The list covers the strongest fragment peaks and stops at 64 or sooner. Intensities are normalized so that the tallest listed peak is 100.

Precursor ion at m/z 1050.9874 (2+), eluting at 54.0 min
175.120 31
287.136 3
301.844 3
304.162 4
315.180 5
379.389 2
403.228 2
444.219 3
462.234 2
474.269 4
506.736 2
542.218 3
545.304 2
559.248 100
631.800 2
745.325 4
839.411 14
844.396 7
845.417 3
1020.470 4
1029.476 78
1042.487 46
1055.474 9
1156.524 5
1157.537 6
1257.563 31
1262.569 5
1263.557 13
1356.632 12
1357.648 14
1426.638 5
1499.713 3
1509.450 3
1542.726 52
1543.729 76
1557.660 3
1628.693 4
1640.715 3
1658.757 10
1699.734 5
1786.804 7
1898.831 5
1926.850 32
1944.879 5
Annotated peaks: 175.12 is y1; 287.14 is y2-NH3; 304.16 is y2; 315.18 is b3; 403.23 is y3; 444.22 is b4; 474.27 is y4; 542.22 is b5-NH3; 545.30 is y5; 559.25 is b5; 745.33 is b6; 839.41 is y7; 844.40 is b7; 1029.48 is b9-NH3; 1042.49 is parent-NH3++; 1055.47 is y9; 1156.52 is y10; 1157.54 is y10 iso1; 1257.56 is y11; 1262.57 is b11; 1356.63 is y12; 1542.73 is y13; 1543.73 is y13 iso1; 1640.72 is y14-NH3; 1786.80 is y15; 1926.85 is b17
Candidate sequences:
#1 TGREDWVTTSEYMAAVER: 0.99
Formula: C89H137N25O32S
Precursor mass error: +1.0 ppm
Cleavages seen: 13 of 17
Source protein: Isocitrate dehydrogenase [NADP] (SMACR_06282, A0A8S8ZWI8)
Organism: Sordaria macrospora
Order not shown by the fragments: T1-R3, S10-E11, Y12-M13

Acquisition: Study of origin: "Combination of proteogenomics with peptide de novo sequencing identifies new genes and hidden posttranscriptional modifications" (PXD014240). Sample: Sordaria macrospora. Conditions of this sample: strain: R19027 (wild type); genotype: wild type; genome: PRJNA391581; material: mycelium; time: 7 days; medium: BMM liquid medium; method: trypsin digestion, pH 8. Proteins were subjected to digestion with trypsin.